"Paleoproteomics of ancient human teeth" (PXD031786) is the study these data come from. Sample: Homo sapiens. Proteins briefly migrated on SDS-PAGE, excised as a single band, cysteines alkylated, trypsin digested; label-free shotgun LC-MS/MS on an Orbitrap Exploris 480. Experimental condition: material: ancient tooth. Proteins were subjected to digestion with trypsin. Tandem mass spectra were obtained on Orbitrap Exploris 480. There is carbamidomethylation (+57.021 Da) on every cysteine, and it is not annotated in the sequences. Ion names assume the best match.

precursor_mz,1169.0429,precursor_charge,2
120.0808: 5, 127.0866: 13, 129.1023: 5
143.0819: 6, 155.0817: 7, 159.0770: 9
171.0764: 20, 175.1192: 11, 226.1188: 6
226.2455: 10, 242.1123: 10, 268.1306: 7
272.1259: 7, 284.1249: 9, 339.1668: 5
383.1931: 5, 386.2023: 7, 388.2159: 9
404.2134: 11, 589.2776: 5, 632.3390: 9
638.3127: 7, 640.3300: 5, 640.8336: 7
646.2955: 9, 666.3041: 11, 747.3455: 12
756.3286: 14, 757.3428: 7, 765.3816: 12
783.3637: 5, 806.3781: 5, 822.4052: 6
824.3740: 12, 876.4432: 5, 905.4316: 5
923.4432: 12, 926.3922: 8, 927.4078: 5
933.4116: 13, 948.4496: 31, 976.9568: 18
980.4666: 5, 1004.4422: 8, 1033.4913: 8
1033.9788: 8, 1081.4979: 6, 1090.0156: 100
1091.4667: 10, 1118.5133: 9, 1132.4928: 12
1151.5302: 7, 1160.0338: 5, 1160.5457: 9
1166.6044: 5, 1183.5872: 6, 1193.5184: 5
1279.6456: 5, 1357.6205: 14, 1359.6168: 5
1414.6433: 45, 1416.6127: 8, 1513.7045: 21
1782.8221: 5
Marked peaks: 127.09: int(GP-CO), 143.08: int(AA), 155.08: int(GP), 159.08: b2, 171.08: int(GP(+15.99)), 175.12: y1, 226.12: int(PQ), 272.13: b3, 284.12: int(GP(+15.99)P(+15.99)), 383.19: int(P(+15.99)P(+15.99)GV), 589.28: y5, 646.30: y6, 747.35: y7, 757.34: y16 2+, 806.38: b9-H2O, 824.37: b9, 905.43: b10-H2O, 923.44: b10, 933.41: y9, 948.45: y20 2+, 976.96: y21 2+, 980.47: b11, 1004.44: y10, 1033.49: y22 2+, 1081.50: y23-NH3 2+, 1090.02: y23 2+, 1118.51: y24 2+, 1132.49: y12, 1160.03: p-H2O 2+, 1160.55: p-NH3 2+, 1357.62: y14, 1414.64: y15, 1513.70: y16, 1782.82: y19
Suggested sequence: TGP(+15.99)P(+15.99)GP(+15.99)P(+15.99)GVVGPQGAAGETGPMGER
ID confidence: 0.75
Other contenders: anything else, probability 0.25
Observed mass: 2336.071 Da